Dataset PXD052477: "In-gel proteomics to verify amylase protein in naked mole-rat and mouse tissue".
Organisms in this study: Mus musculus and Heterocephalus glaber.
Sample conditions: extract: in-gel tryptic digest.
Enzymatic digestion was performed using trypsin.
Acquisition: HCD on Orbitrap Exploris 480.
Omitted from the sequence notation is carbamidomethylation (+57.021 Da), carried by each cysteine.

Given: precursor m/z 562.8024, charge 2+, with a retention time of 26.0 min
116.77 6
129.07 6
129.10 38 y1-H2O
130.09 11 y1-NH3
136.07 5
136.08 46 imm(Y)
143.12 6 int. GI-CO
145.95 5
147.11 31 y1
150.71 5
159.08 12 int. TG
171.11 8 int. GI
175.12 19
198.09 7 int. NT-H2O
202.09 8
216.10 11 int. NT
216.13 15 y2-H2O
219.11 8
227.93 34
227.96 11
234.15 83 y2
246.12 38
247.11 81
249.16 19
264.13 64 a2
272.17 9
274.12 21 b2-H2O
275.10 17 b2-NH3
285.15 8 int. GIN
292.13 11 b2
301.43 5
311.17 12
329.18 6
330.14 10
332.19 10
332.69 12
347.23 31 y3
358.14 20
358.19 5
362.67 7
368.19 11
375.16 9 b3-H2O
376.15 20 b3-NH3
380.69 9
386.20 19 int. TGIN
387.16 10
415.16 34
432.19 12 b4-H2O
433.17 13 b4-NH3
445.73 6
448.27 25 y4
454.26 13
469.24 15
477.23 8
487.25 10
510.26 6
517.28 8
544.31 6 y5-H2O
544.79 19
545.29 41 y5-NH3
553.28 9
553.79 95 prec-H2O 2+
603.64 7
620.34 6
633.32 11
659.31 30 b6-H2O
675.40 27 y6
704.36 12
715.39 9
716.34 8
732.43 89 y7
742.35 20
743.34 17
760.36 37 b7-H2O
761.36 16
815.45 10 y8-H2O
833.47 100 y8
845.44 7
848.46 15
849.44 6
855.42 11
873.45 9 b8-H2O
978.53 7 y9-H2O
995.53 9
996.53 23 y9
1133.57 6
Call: QYTGINTISK
ID confidence: 0.99
Mods: none | Formula: C49H81N13O17 | Precursor error: +2.6 ppm | Share of listed intensity explained: 60% | Bond coverage: 8 of 9